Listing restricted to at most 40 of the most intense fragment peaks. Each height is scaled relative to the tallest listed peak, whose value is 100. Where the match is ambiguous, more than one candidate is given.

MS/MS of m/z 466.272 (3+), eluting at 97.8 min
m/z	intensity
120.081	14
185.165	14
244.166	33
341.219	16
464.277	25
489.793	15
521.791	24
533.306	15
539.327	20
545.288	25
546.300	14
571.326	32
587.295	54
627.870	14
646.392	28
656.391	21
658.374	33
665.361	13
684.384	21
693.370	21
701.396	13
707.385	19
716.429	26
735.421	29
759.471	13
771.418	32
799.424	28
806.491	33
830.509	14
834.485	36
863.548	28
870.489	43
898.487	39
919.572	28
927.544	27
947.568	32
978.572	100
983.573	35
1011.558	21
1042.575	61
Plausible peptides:
#1 AALVDGIRPM(ox)LPK | fairly high
Explained intensity: 34%
Bond coverage: 5 of 12
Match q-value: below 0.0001
Order not fixed by the main ion series: G6-L11, P12-K13
Annotation: 244.166 is y2, 464.277 is y8^2, 489.793 is y9-CH4SO^2, 521.791 is y9^2, 539.327 is y10-CH4SO^2, 571.326 is y10^2, 627.870 is y11^2, 863.548 is y8-CH4SO, 927.544 is y8, 978.572 is y9-CH4SO, 1042.575 is y9

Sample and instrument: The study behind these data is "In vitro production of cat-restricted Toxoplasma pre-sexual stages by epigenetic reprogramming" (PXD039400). The study covers Homo sapiens and Toxoplasma gondii RH. Recorded for this sample: strain: RH AP2XII-1 mAID / AP2XI-2 mAID; material: infected human foreskin fibroblast cells; genotype: AP2XII-1 and AP2XI-2 conditional double knockdown (auxin-inducible degron); treatment: indole-3-acetic acid (AP2 depletion); time: 48 h; medium: DMEM with 10% fetal bovine serum. Proteins were digested with trypsin. What were the spectra measured on? Q Exactive HF.